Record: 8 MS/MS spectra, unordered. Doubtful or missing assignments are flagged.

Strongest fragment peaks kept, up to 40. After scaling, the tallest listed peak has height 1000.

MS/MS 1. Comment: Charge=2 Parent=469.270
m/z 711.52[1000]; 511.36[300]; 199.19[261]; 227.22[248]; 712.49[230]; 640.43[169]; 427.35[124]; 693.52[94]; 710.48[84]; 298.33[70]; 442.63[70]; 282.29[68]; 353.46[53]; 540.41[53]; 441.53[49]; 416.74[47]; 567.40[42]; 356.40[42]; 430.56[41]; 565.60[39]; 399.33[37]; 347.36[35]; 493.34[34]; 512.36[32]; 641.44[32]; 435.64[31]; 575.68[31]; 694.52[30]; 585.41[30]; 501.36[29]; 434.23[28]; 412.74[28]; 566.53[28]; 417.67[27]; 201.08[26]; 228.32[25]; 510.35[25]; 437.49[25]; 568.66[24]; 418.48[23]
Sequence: LIAEGTAPR[Label:13C(6)15N(4)] (very strong, 99%)
Elemental formula: C34[13C]6H70N8[15N]4O13 | Calculated monoisotopic mass: 936.5268 Da | Bond coverage: 5 of 8
Fragment matches:
- a2, 199.19
- b2, 227.22
- y2, 282.29
- b3, 298.33
- y3, 353.46
- a4, 399.33
- b4, 427.35
- y5-18, 493.34
- y5, 511.36
- y5 iso1, 512.36
- b6-18, 567.40
- b6, 585.41
- y6, 640.43
- y6 iso1, 641.44
- y7-18, 693.52
- y7, 711.52
- y7 iso1, 712.49

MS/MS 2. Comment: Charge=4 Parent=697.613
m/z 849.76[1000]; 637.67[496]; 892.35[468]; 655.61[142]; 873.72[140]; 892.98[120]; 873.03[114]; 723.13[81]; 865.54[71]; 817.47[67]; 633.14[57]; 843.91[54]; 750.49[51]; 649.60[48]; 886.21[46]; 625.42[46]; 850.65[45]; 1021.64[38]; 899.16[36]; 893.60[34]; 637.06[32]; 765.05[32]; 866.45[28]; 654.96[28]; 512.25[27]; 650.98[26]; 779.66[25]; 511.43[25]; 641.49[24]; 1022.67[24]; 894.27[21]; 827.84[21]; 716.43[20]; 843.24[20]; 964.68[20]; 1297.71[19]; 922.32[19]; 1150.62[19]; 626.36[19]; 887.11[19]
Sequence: IGAPGVEEIK[Label:13C(6)15N(2)]NNLFFEGVDWEHIR[Label:13C(6)15N(4)] (very strong, 99%)
Elemental formula: C115[13C]12H189N27[15N]6O37 | Calculated monoisotopic mass: 2786.4147 Da | Bond coverage: 10 of 23
Fragment matches:
- y8^2, 511.43
- y10^2, 649.60
- y11^2, 723.13
- y5, 750.49
- y12^2, 779.66
- y21^3, 849.76
- y6, 865.54
- y23^3, 892.35
- y14^2, 893.60
- y8, 1021.64
- y8 iso1, 1022.67
- y9, 1150.62
- y10, 1297.71

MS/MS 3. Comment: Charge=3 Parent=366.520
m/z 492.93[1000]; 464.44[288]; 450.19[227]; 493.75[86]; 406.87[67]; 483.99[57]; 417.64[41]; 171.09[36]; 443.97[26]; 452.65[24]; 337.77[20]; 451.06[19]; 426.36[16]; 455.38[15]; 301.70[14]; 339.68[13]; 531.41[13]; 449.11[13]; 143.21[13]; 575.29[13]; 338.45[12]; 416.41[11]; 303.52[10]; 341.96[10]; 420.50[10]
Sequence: LGDSH[Carbamidomethyl]DLQR (moderate, 70%)
Fragment matches:
- b2, 171.09
- y6^2, 406.87
- y7^2, 464.44
- y8-18^2, 483.99
- y8^2, 492.93

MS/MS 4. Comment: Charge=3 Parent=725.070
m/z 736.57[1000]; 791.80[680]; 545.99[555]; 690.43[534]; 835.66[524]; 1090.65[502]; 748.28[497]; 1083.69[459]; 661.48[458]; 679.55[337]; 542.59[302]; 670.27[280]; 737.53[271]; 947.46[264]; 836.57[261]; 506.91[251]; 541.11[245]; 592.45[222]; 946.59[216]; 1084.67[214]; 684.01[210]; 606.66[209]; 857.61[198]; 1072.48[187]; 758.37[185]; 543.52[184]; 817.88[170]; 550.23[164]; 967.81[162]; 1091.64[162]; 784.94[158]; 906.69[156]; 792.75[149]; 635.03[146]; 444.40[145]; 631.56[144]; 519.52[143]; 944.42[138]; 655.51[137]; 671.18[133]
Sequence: R[Label:13C(6)15N(4)]APAAQPPAAAAPSAVGSPAAAPR[Label:13C(6)15N(4)] (strong, 90%)
Elemental formula: C81[13C]12H153N23[15N]8O28 | Calculated monoisotopic mass: 2172.1667 Da | Bond coverage: 8 of 23
Fragment matches:
- b11^2, 506.91
- b12^2, 542.59
- y12^2, 545.99
- y6, 592.45
- b15^2, 670.27
- y7, 679.55
- y8 or y17^2, 736.57
- b17^2, 748.28
- y18^2, 784.94
- b18^2, 791.80
- y9, 835.66
- y9 iso1, 836.57
- y10, 906.69
- b22^2, 946.59
- b12, 1083.69
- b12 iso1, 1084.67
- y12, 1090.65
- y12 iso1, 1091.64

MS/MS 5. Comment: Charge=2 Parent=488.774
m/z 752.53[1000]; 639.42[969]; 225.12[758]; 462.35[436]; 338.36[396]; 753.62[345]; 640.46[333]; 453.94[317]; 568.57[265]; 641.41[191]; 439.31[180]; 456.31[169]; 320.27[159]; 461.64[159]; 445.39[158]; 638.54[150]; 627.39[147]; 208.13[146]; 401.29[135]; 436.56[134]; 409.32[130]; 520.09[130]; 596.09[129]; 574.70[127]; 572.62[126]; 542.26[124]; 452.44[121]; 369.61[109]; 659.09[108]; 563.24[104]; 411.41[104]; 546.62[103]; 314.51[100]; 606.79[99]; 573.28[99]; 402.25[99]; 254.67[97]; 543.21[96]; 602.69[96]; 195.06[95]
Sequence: SHLAEGQVK[Label:13C(6)15N(2)] (very strong, 99%)
Elemental formula: C35[13C]6H69N11[15N]2O14 | Calculated monoisotopic mass: 975.5229 Da | Bond coverage: 5 of 8
Fragment matches:
- b2, 225.12
- b3-18, 320.27
- b3, 338.36
- b4, 409.32
- y4, 439.31
- y8^2, 445.39
- y6, 639.42
- y6 iso1, 640.46
- y7, 752.53
- y7 iso1, 753.62

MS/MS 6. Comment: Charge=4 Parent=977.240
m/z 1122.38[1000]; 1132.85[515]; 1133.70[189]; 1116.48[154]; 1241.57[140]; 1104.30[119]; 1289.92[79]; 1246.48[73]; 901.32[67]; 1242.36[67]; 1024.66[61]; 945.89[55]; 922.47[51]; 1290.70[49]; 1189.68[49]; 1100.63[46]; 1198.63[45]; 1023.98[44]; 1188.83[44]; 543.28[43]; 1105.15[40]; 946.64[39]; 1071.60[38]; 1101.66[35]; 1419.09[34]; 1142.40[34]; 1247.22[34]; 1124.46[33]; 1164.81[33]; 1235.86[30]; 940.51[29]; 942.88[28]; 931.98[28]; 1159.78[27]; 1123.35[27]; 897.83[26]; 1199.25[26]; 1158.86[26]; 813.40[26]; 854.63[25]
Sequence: AIETQPNFAVAWSNLGC[Carbamidomethyl]VFNAQGEIWLAIHHFEK[Label:13C(6)15N(2)] (strong, 90%)
Elemental formula: C174[13C]6H261N45[15N]2O49S | Calculated monoisotopic mass: 3904.9239 Da | Bond coverage: 7 of 33
Fragment matches:
- b5, 543.28
- y17^2, 1023.98
- b10, 1071.60
- y18^2, 1104.30
- y29^3, 1122.38
- y19^2, 1132.85
- y32^3, 1241.57
- y22^2, 1289.92

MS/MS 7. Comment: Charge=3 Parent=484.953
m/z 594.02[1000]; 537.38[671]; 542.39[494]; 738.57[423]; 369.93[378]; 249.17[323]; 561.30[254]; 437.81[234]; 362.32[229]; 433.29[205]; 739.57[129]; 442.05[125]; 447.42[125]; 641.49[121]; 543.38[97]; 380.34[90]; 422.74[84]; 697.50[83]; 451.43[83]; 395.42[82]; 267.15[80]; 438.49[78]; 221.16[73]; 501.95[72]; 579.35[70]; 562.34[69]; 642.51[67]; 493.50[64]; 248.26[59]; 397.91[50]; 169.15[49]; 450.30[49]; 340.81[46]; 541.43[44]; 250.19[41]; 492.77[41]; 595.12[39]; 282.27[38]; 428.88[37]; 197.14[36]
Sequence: EHLAQK[Label:13C(6)15N(2)]PVFLPR[Label:13C(6)15N(4)] (very strong, 99%)
Elemental formula: C55[13C]12H107N13[15N]6O16 | Calculated monoisotopic mass: 1451.8368 Da | Bond coverage: 10 of 11
Fragment matches:
- b2-18, 249.17
- b2, 267.15
- y2, 282.27
- b3-18, 362.32
- y6^2, 369.93
- b3, 380.34
- y3, 395.42
- b7-18^2, 397.91
- b4-18, 433.29
- y7^2, 437.81
- y11^3, 442.05
- b8-18^2, 447.42
- b4, 451.43
- y8^2, 501.95
- y9^2, 537.38
- y4, 542.39
- y4 iso1, 543.38
- b5-18, 561.30
- b5, 579.35
- y10^2, 594.02
- y5, 641.49
- y5 iso1, 642.51
- b6-18, 697.50
- y6, 738.57
- y6 iso1, 739.57

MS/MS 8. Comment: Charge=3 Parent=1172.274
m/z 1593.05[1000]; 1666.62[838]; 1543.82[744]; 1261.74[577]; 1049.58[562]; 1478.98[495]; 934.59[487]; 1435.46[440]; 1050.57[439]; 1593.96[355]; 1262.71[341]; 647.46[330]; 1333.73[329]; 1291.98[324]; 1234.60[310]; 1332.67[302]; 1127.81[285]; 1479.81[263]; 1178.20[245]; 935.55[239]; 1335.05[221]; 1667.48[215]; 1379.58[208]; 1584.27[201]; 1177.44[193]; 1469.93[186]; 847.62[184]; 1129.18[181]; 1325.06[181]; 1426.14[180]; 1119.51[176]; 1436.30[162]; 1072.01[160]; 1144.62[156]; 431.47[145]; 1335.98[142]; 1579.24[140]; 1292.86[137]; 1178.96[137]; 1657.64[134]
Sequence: LVFSPHSVPLLTSLSEDC[Carbamidomethyl]SLAVLDSSLSEVFR[Label:13C(6)15N(4)] (strong, 90%)
Elemental formula: C150[13C]6H250N34[15N]4O51S | Calculated monoisotopic mass: 3513.7941 Da | Bond coverage: 9 of 31
Fragment matches:
- y3, 431.47
- y5, 647.46
- y7, 847.62
- y8, 934.59
- y8 iso1, 935.55
- y9, 1049.58
- y9 iso1, 1050.57
- b21^2, 1127.81
- y10-18, 1144.62
- b22^2, 1177.44
- y11, 1261.74
- y11 iso1, 1262.71
- y24^2, 1325.06
- y12, 1332.67
- b25^2, 1335.05

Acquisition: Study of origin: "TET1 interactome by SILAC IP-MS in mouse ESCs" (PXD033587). Species: Mus musculus. The study asks whether TET1 has catalytic activity-independent functions at bivalent genes in mouse embryonic stem cells by mapping its protein interactome. FLAG-tagged TET1 immunoprecipitates were compared with empty-vector immunoprecipitates by SILAC, in two label-swapped biological replicates. Sample details: material: embryonic stem cells; silac mix: empty vector IP (light) vs Tet1 FLAG IP (heavy). Peptides were generated by digestion with trypsin. Mass spectrometer: LTQ Orbitrap Velos. Fragmentation method: CID. MS2 resolution: low (0.5 m/z tolerance).